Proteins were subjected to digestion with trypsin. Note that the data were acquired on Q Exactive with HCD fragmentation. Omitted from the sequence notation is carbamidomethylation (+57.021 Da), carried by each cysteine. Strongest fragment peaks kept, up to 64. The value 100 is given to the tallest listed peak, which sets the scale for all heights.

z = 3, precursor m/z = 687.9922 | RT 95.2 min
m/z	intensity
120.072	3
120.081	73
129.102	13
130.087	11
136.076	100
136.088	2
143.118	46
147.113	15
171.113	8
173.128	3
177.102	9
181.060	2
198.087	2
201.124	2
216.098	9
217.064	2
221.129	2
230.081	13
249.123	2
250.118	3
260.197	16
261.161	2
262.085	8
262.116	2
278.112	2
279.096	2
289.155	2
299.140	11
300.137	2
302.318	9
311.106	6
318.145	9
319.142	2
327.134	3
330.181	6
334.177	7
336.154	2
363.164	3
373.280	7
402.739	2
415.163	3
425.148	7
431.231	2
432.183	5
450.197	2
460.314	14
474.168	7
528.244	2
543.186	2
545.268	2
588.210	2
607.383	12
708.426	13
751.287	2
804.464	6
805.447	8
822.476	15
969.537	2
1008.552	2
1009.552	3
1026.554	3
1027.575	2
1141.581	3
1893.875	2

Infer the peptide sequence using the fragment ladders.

Precursor m/z 687.9922 at 3+ works out to 2060.955 Da neutral mass.

For the y series, read from the C-terminus and start from water plus a proton (19.018):
y1 147.113: +128.095 = K
y2 260.197: +113.084 = L/I
y3 373.280: +113.083 = L/I
y4 460.314: +87.034 = S
y5 607.383: +147.069 = F
y6 708.426: +101.043 = T
y7 822.476: +114.050 = N
y8 969.537: +147.061 = F
y9 1026.554: +57.017 = G
y10 1141.581: +115.027 = D
Delta (MH+ - last y): 920.38 = unidentified residues

b ions in order from the N-terminus, measured from a proton (1.007):
b2 171.113: +170.106 = perhaps A + V, or G + L/I (order unknown)
b3 334.177: +163.064 = Y

Given the precursor mass, the b ion at 334.177 and the y ion at 1141.581 break bonds that are 587.21 apart: unidentified residues

Result: [170.106]Y[587.21]DGFNTFSLLK, incomplete where a mass is shown. Leu and Ile weigh the same, so both are written L.

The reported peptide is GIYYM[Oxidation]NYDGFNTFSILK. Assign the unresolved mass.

Gap 170.106 -> GI (170.106)
Gap 587.21 -> YM[Oxidation]NY (587.205)
Its calculated mass is 2060.955 Da, and the precursor gives 2060.955.

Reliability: 99%
Peak identities:
ion	m/z
immonium F	120.081
y1-H2O	129.102
y1-NH3	130.087
immonium Y	136.076
a2	143.118
y1	147.113
b2	171.113
internal SI-CO	173.128
internal NT-H2O	198.087
internal SI	201.124
internal NT	216.098
internal TF-CO	221.129
internal TF	249.123
internal NY-CO	250.118
y2	260.197
internal M[Oxidation]N	262.085
internal NY	278.112
internal YD	279.096
internal YY-CO	299.140
internal YM[Oxidation]	311.106
internal TFS-H2O	318.145
internal GFN	319.142
internal YY	327.134
b3	334.177
internal TFS	336.154
internal FNT	363.164
y3	373.280
y7-H2O++	402.739
internal YM[Oxidation]N	425.148
internal NTFS	450.197
y4	460.314
internal YYM[Oxidation]	474.168
internal YYM[Oxidation]N	588.210
y5	607.383
y6	708.426
y7-H2O	804.464
y7-NH3	805.447
y7	822.476
y8	969.537
y9-H2O	1008.552
y9-NH3	1009.552
y9	1026.554
y10	1141.581